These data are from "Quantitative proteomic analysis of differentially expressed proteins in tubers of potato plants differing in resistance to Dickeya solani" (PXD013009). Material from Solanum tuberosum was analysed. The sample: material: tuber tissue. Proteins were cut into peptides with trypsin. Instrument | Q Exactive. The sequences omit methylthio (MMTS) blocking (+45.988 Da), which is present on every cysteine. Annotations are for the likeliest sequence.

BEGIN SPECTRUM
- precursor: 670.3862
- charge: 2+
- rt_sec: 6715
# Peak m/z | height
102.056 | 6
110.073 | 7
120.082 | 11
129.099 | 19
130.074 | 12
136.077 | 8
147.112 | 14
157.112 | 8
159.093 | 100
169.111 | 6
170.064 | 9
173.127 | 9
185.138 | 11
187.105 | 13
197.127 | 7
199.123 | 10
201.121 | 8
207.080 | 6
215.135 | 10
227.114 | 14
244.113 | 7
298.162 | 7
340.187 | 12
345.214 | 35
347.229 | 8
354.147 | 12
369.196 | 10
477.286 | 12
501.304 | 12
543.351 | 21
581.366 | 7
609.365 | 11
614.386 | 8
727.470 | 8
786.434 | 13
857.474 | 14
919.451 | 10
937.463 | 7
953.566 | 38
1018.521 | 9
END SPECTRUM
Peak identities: 147.112 -> y1, 345.214 -> y3, 501.304 -> y5, 614.386 -> y6, 727.470 -> y7, 953.566 -> y9, 477.286 -> y9 2+, 201.121 -> b2, 369.196 -> b3-H2O, 173.127 -> a2, 197.127 -> int VP, 340.187 -> int PEL, 102.056 -> immonium E, 159.093 -> immonium W
Shortlist:
  LSWPELIGVPTK | 99%
Mods: none
Intensity explained: 51%
Precursor neutral mass: 1338.758 Da